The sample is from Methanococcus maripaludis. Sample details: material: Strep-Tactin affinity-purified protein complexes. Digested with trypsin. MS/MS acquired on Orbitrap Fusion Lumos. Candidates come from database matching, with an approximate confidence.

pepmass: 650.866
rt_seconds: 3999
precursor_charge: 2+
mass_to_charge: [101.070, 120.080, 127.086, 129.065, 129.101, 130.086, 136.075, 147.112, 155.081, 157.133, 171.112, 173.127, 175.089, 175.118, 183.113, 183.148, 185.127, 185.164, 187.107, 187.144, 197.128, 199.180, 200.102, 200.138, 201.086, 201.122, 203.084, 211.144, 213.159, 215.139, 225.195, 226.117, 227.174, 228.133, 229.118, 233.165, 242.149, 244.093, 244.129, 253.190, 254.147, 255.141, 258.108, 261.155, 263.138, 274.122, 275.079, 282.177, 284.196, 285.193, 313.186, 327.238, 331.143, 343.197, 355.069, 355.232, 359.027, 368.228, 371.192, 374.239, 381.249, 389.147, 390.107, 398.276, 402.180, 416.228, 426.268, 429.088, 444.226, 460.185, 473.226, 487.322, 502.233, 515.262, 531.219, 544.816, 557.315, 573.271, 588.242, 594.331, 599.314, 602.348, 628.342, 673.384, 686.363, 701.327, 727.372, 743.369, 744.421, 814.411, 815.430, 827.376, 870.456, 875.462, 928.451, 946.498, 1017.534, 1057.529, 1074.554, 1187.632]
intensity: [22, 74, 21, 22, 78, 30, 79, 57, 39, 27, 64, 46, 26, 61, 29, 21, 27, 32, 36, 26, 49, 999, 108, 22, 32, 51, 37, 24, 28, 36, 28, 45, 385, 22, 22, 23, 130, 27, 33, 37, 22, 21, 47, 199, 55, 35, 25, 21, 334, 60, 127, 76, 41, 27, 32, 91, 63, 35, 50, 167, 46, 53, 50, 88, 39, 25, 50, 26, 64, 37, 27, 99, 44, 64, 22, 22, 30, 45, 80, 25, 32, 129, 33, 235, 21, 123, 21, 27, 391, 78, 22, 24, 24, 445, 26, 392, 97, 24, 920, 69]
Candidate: LLGAAMAADILNK [very high]
Calculated mass: 1299.7221 Da
Matched intensity: 75%
Bond coverage: 12 of 12
Order taken from the database: none
Identified fragments:
mz,ion
199.180,a2
1074.554,y11
875.462,y8
946.498,y9
744.421,y7
227.174,b2
284.196,b3
673.384,y6
261.155,y2
374.239,y3
242.149,int. LGA
602.348,y5
313.186,int. LGAA
200.102,int. GAA
487.322,y4
1017.534,y10
355.232,b4
398.276,a5
814.411,b9
129.101,y1-H2O
327.238,a4
1187.632,y12
171.112,int. LG
147.112,y1
389.147,int. MAAD
201.122,int. DI-CO
371.192,int. AADI
426.268,b5
258.108,int. AAD
331.143,int. GAAM
203.084,int. AM
274.122,int. AAM
244.129,y2-NH3
628.342,b7
557.315,b6
130.086,y1-NH3
175.089,int. AM-CO
1057.529,y11-NH3
229.118,int. DI
101.070,int. GA-CO
200.138,int. LN-CO
228.133,int. LN
129.065,int. GA